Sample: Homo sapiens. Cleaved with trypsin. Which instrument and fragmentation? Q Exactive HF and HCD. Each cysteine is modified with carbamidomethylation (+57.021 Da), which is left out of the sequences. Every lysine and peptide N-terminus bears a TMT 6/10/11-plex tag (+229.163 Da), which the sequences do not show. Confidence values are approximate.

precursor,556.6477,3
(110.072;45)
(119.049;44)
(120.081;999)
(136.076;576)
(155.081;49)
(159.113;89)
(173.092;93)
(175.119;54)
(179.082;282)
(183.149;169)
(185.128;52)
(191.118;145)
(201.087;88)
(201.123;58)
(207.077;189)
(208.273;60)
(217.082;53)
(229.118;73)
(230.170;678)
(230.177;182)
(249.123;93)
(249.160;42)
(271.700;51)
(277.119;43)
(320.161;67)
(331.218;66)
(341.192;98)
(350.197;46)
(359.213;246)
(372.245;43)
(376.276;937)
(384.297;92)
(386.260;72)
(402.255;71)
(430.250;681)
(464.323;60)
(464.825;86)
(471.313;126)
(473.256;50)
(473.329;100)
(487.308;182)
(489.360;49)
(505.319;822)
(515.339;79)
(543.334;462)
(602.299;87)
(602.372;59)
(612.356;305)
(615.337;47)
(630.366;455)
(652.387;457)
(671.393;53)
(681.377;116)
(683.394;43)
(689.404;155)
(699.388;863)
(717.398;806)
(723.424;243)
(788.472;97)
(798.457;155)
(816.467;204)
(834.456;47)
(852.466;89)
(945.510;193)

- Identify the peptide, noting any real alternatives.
  EALSSVEAFEK
Confidence: near certain

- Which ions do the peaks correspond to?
  immonium F (120.081); internal EA-CO (173.092); internal AL (185.128); internal EA (201.087); internal LS (201.123); internal VE (229.118); tag ion (230.170); internal FE-CO (249.123); internal FE (277.119); a1 (331.218); b1 (359.213); y1 (376.276); a2 (402.255); b2 (430.250); y2-H2O (487.308); y2 (505.319); a3 (515.339); b3 (543.334); a4 (602.372); b4-H2O (612.356); b4 (630.366); y3 (652.387); a5 (689.404); b5-H2O (699.388); b5 (717.398); y4 (723.424); a6 (788.472); b6-H2O (798.457); b6 (816.467); y5-H2O (834.456); y5 (852.466); b7 (945.510)

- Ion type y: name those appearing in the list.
  y1, y2, y3, y4 and y5.

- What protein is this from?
  Trafficking protein particle complex subunit 10 (TRAPPC10, P48553), residues 446 to 456.

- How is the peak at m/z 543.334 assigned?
  m/z 543.334 is due to b3, that is, the first 3 residues (EAL), charge 1+.